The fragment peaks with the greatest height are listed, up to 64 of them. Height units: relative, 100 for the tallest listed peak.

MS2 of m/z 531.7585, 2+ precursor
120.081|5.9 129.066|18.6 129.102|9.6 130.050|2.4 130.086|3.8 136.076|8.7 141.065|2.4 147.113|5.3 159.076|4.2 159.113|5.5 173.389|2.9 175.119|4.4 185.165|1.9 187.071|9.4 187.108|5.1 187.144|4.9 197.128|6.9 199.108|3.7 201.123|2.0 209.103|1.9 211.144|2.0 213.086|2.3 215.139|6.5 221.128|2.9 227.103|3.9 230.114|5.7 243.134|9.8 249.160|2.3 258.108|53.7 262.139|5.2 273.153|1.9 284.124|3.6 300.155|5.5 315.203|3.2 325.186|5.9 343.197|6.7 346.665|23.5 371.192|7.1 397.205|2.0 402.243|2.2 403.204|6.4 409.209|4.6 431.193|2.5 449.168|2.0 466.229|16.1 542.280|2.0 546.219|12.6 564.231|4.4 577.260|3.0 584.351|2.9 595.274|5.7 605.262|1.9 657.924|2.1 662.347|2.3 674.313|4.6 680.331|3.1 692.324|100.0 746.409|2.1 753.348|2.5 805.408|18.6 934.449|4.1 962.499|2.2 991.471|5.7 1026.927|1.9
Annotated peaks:
147.11,y1
262.14,y2
409.21,y3
466.23,y4
595.27,y5
692.32,y6
346.67,y6^2
805.41,y7
403.20,y7^2
934.45,y8
991.47,y9
129.07,b2
258.11,b3
371.19,b4
129.10,y1-H2O
130.09,y1-NH3
577.26,y5-H2O
674.31,y6-H2O
230.11,a3
343.20,a4
159.08,internal-GE-CO
187.07,internal-GE
199.11,internal-PE-CO
211.14,internal-LP
215.14,internal-EL-CO
227.10,internal-PE
243.13,internal-EL
284.12,internal-PEG
300.16,internal-GEL
397.21,internal-GELP
431.19,internal-PEGF
449.17,internal-EGFD
546.22,internal-PEGFD
120.08,imm F
Sequence: AGELPEGFDK [99%]
Elemental formula: C47H71N11O17; Mass error: -0.5 ppm; Share of listed intensity explained: 80%; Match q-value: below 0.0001; Residues the ladder does not order: none

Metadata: Sample details: organism: human gut microbiota; material: fecal microbes (stool). Proteins were digested with trypsin. The measurements used Orbitrap Fusion as the mass spectrometer and HCD for fragmentation.